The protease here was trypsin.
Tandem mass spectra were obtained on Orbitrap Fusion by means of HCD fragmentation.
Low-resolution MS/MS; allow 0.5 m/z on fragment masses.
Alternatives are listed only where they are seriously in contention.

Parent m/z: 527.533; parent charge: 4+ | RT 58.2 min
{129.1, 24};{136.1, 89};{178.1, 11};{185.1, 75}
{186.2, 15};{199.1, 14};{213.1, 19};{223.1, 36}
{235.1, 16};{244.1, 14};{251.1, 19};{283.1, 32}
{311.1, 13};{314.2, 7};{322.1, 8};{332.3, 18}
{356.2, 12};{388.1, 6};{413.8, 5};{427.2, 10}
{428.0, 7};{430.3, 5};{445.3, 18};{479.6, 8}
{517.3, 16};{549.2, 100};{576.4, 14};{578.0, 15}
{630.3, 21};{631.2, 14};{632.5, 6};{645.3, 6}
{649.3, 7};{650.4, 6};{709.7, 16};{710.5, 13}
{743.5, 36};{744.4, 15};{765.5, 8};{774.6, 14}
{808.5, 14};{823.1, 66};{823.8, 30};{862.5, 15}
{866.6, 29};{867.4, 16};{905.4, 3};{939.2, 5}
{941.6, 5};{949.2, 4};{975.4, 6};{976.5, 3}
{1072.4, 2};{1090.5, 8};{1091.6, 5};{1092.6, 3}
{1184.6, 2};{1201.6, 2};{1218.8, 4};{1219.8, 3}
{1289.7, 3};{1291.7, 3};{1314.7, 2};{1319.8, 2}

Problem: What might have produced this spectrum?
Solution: IVYSPEEAKDIASQMIGKK
Est. probability: 99%
Close rivals: none

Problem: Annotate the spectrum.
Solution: y1-H2O 129.1, imm(Y) 136.1, a2 185.1, b2 213.1, y4++ 223.1, y3-H2O 314.2, y3 332.3, y4-H2O 427.2, y4 445.3, y15+++ 549.2, y5 576.4, y16+++ 578.0, y12++ 645.3, y13++ 709.7, y14-H2O++ 765.5, y14++ 774.6, y15++ 823.1, y8 862.5, y16++ 866.6, y9 975.4, y9 isotope 976.5, y10 1090.5, y10 isotope 1091.6, y11-NH3 1201.6, y11 1218.8, y11 isotope 1219.8, y12 1289.7

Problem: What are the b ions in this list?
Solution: b2.